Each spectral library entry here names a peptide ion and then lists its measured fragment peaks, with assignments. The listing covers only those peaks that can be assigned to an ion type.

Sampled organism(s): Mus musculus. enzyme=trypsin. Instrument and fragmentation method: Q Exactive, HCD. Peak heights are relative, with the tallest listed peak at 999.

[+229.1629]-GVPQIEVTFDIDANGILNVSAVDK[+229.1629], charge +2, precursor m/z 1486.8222
101.071 <18> = imm(Q)
120.081 <81> = imm(F)
159.076 <20> = internal SA
198.124 <57> = internal PQ-CO
201.124 <24> = internal VT
226.119 <365> = internal PQ
230.170 <999> = tag ion
243.134 <18> = internal IE
259.197 <281> = a1
287.192 <916> = b1
339.203 <77> = internal PQI
353.180 <17> = internal QIE-H2O
358.137 <17> = internal DANG
358.265 <756> = a2
359.249 <17> = y1-NH3
364.151 <24> = internal TFD
371.194 <18> = internal QIE
376.276 <727> = y1
386.260 <760> = b2
468.245 <92> = internal PQIE
491.304 <167> = y2
567.312 <21> = internal PQIEV
583.376 <75> = a4
590.371 <77> = y3
611.372 <268> = b4
661.411 <72> = y4
696.459 <74> = a5
724.451 <107> = b5
748.438 <189> = y5
825.505 <22> = a6
847.509 <32> = y6
853.496 <177> = b6
952.568 <62> = b7
961.548 <70> = y7
1053.614 <65> = b8
1074.634 <93> = y8
1244.735 <25> = y10
1315.703 <34> = b10
1429.813 <28> = y12
1430.816 <28> = y12 iso1
How sure: very strong, 99%